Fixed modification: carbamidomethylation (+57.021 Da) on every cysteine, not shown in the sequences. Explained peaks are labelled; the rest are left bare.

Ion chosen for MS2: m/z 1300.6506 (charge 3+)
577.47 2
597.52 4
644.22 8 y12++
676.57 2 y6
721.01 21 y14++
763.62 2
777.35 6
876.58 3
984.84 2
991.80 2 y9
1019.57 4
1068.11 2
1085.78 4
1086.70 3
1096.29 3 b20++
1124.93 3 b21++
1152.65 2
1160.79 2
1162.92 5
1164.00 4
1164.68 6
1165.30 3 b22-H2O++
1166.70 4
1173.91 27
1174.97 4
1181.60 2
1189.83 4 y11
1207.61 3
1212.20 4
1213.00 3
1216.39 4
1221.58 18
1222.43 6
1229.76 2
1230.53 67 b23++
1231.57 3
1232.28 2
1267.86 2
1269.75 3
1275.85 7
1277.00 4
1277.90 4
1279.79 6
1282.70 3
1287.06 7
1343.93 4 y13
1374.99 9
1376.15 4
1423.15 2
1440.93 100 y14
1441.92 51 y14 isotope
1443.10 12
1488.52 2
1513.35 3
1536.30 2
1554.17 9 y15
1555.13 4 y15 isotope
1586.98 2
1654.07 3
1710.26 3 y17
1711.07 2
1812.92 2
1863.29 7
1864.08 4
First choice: SHPSAPWTGQ[Deamidated]IIVTEEEPTEGVIPGPPTDLSVTEATR (confidence 30%) or SHPSAPWTGQIIVTEEEPTEGVIPGPPTDLSVTEATR via the M+1 peak (confidence 15%)
The 1 Da shift has two readings: isotope or deamidation.
Precursor neutral mass: 3898.930 Da

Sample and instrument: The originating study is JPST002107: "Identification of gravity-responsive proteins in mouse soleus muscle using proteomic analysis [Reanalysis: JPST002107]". Sample origin: Mus musculus. enzyme=trypsin. The measurements used LTQ Orbitrap Elite as the mass spectrometer and CID for fragmentation. Fragment m/z values are accurate only to about 0.5.